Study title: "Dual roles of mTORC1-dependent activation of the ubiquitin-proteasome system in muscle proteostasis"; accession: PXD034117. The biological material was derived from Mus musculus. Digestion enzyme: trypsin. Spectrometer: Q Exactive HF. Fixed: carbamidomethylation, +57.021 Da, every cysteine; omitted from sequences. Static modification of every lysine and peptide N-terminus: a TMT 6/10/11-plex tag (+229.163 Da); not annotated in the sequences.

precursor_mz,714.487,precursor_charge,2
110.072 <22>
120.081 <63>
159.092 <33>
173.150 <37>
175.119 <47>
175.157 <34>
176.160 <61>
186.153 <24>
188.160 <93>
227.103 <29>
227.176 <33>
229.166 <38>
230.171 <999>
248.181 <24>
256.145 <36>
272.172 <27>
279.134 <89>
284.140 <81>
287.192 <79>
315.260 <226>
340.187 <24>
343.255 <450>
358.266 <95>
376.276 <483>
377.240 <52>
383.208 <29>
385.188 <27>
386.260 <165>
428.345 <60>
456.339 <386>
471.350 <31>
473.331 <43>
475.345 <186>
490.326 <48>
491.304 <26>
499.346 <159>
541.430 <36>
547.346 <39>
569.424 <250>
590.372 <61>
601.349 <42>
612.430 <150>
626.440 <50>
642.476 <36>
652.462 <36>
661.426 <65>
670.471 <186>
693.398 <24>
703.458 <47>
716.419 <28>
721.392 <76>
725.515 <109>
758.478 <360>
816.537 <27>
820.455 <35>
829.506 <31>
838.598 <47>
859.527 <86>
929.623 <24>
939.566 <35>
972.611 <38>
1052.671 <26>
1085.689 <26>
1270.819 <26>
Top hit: GVILLIVDK (confident)
Molecular formula: C62[13C]8H124N12[15N]2O16; Calculated mass: 1426.9529 Da; Explained intensity: 39%; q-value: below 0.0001; Protein match: Eukaryotic translation initiation factor 4 gamma 2 (Eif4g2, Q62448); Organism: Mus musculus
Labelled peaks:
110.072 <22> [n/a]
120.081 <63> [n/a]
159.092 <33> [n/a]
173.150 <37> [n/a]
175.119 <47> [n/a]
175.157 <34> [n/a]
176.160 <61> [n/a]
186.153 <24> [n/a]
188.160 <93> [n/a]
227.103 <29> [n/a]
227.176 <33> [n/a]
229.166 <38> [n/a]
230.171 <999> [cleaved tag]
248.181 <24> [n/a]
256.145 <36> [n/a]
272.172 <27> [n/a]
279.134 <89> [n/a]
284.140 <81> [n/a]
287.192 <79> [b1]
315.260 <226> [n/a]
340.187 <24> [n/a]
343.255 <450> [n/a]
358.266 <95> [a2]
376.276 <483> [y1]
377.240 <52> [n/a]
383.208 <29> [n/a]
385.188 <27> [n/a]
386.260 <165> [b2]
428.345 <60> [n/a]
456.339 <386> [n/a]
471.350 <31> [a3]
473.331 <43> [n/a]
475.345 <186> [n/a]
490.326 <48> [n/a]
491.304 <26> [y2]
499.346 <159> [b3]
541.430 <36> [n/a]
547.346 <39> [n/a]
569.424 <250> [n/a]
590.372 <61> [y3]
601.349 <42> [n/a]
612.430 <150> [b4]
626.440 <50> [n/a]
642.476 <36> [n/a]
652.462 <36> [n/a]
661.426 <65> [n/a]
670.471 <186> [n/a]
693.398 <24> [n/a]
703.458 <47> [y4]
716.419 <28> [n/a]
721.392 <76> [n/a]
725.515 <109> [b5]
758.478 <360> [n/a]
816.537 <27> [y5]
820.455 <35> [n/a]
829.506 <31> [n/a]
838.598 <47> [b6]
859.527 <86> [n/a]
929.623 <24> [y6]
939.566 <35> [n/a]
972.611 <38> [n/a]
1052.671 <26> [n/a]
1085.689 <26> [n/a]
1270.819 <26> [n/a]
Likely also present: LLLTPWVK, 2+, precursor 714.47. Ions: b2 456.34, y2 475.35, b3 569.42, y3 661.43, b4 670.47, y4 758.48, y5 859.53, y6 972.61, b7 1052.67, y7 1085.69